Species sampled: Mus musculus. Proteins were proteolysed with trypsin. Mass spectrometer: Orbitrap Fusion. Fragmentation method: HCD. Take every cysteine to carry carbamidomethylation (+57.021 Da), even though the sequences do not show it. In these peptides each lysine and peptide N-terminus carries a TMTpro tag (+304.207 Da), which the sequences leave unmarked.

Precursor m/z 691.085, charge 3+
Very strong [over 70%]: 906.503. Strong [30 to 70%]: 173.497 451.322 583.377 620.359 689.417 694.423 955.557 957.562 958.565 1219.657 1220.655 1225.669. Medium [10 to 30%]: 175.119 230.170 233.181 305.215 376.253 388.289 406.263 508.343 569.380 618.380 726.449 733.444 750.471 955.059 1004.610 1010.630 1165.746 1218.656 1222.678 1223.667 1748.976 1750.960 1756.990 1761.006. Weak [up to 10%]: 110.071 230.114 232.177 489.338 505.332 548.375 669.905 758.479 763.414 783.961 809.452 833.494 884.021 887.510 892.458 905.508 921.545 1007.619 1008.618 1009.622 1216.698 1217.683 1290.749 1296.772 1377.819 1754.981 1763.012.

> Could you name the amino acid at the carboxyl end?
Lysine [K].

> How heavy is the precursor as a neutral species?
The expression (m/z − 1.00728) × 3 evaluates to 2070.233 Da.

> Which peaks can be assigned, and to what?
y1 = 451.322; y2 = 508.343; y3 = 694.423; y4 = 809.452; y5 = 906.503; y6²⁺ = 669.905; y7²⁺ = 726.449; y8²⁺ = 783.961; y9²⁺ = 833.494; b1 = 406.263; b2 = 505.332; b3 = 620.359; b4 = 733.444; b5 = 1165.746; b5²⁺ = 583.377; b7 = 1377.819; b7²⁺ = 689.417; DLKP internal = 758.479; intact tag = 305.215

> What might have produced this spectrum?
  TVDLKPDWGK	secure, 99%

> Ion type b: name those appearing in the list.
b1, b2, b3, b4, b5 and b7.

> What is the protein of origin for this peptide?
Stress-induced-phosphoprotein 1 (Stip1, Q60864), residues 64 to 73.